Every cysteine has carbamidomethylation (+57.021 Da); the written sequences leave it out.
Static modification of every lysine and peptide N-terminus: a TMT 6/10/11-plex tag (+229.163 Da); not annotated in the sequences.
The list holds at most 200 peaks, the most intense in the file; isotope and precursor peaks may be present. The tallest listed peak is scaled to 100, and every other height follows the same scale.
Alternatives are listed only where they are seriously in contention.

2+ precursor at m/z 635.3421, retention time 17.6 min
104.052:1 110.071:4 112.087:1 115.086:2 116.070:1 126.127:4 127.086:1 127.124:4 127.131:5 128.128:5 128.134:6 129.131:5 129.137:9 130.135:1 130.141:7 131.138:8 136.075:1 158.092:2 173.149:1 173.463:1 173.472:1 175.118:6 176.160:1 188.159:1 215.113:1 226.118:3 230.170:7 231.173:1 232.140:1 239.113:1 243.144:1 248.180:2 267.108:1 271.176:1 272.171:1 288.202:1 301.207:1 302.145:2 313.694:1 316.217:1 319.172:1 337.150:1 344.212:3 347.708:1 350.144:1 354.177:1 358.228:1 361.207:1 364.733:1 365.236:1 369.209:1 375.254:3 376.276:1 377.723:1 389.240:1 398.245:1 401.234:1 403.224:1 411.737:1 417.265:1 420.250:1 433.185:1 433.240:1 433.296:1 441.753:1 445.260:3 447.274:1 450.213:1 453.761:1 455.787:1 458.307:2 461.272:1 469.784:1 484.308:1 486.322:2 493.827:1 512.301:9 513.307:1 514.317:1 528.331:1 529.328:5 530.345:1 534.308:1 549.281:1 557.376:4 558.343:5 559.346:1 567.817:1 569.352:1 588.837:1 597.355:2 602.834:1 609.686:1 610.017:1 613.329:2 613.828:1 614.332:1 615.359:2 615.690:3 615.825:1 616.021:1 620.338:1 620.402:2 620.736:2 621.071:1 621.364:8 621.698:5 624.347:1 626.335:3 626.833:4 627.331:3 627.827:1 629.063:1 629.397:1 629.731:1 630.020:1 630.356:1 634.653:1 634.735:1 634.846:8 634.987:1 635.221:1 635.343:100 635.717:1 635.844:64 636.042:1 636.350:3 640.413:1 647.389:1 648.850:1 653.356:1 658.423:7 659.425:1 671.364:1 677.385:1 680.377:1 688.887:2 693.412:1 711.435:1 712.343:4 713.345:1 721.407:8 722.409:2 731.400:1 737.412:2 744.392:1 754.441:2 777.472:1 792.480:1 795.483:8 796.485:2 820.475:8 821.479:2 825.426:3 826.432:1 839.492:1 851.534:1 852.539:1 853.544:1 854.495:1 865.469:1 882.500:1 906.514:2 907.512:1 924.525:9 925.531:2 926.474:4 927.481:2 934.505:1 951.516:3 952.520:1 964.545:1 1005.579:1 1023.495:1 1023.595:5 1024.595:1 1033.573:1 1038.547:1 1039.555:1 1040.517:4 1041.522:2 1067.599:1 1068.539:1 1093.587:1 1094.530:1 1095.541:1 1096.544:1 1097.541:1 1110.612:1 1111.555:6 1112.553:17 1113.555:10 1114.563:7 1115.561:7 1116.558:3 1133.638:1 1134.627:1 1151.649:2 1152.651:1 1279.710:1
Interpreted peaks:
y_1 +R: 175.118
y_2 +G: 232.140
y_3 +S: 319.172
y_4 +M: 450.213
y_5 +V: 549.281
y_6 +Y: 712.343
y_7 +I: 825.426
y_8 +T: 926.474
b_1 +N: 344.212
b_2 +T: 445.260
b_3 +I: 558.343
b_4 +Y: 721.407
b_5 +V: 820.475
b_6 +M: 951.516
b_7 +S: 1038.547
y_1-NH3: 158.092
y_2-NH3: 215.113
y_3-NH3: 302.145
y_4-NH3: 433.185
a_1: 316.217
a_2: 417.265
a_3: 530.345
a_4: 693.412
a_5: 792.480
precursor-H2O²⁺: 626.335
precursor-NH3²⁺: 626.833
precursor²⁺: 635.343
imm. M: 104.052
imm. R-NH3: 112.087
imm. Y: 136.075
cleaved tag: 230.170
reporter ion: 126.127
reporter ion: 127.124
reporter ion: 127.131
reporter ion: 128.128
reporter ion: 128.134
reporter ion: 129.131
reporter ion: 129.137
reporter ion: 130.135
reporter ion: 130.141
reporter ion: 131.138
cleaved tag isotope: 231.173
b_3 isotope: 559.346
precursor-NH3²⁺ isotope: 627.331
precursor-NH3²⁺ 2nd isotope: 627.827
precursor²⁺ isotope: 635.844
precursor²⁺ 2nd isotope: 636.350
y_6 isotope: 713.345
b_4 isotope: 722.409
b_5 isotope: 821.479
y_7 isotope: 826.432
y_8 isotope: 927.481
b_6 isotope: 952.520
b_7 isotope: 1039.555
Potential peptides:
1) NTIYVMSGR (very strong)
PTMs: only the fixed ones
Chemical formula: C52[13C]4H93N14[15N]O16S
Monoisotopic mass: 1268.6750 Da
Precursor error: -4.2 ppm
Intensity explained: 56%
Cleavages seen: 8 of 8

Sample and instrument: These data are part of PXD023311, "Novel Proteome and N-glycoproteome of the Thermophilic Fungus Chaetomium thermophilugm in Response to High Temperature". Organism of origin: Thermochaetoides thermophila. The protease here was trypsin. The spectra come from Q Exactive Plus, and fragmentation was by HCD.